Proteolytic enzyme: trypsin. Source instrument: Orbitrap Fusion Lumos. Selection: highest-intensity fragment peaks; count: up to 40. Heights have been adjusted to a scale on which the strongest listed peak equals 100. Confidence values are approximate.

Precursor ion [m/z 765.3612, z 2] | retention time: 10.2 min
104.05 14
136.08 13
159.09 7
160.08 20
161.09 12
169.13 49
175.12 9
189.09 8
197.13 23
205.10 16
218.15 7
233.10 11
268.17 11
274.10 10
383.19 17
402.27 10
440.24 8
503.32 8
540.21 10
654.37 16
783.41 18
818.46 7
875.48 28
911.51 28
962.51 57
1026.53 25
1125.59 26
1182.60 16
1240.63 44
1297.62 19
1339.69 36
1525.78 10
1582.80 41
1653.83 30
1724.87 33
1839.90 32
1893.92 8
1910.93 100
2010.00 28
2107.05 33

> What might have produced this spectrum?
MTDGYSGSDLTALAK
Confidence: 99%

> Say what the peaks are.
{"y10": 962.51, "y9": 875.48, "y13": 1297.62, "y12": 1182.60, "a2": 205.10, "imm(M)": 104.05, "imm(Y)": 136.08, "b2": 233.10, "y4": 402.27, "int(TDG)": 274.10, "y5": 503.32, "y2": 218.15, "y8": 818.46}
Probable second peptide in the scan: TSPVADAAGWVDVDKETLQHR [z=3] - y1 175.12, b2 189.09, y3 440.24, y5 654.37, y6 783.41, y7 911.51, y8 1026.53, y10 1240.63, y11 1339.69, y12 1525.78, y13 1582.80, y14 1653.83, y15 1724.87, y16 1839.90, y17 1910.93, y18 2010.00, y19 2107.05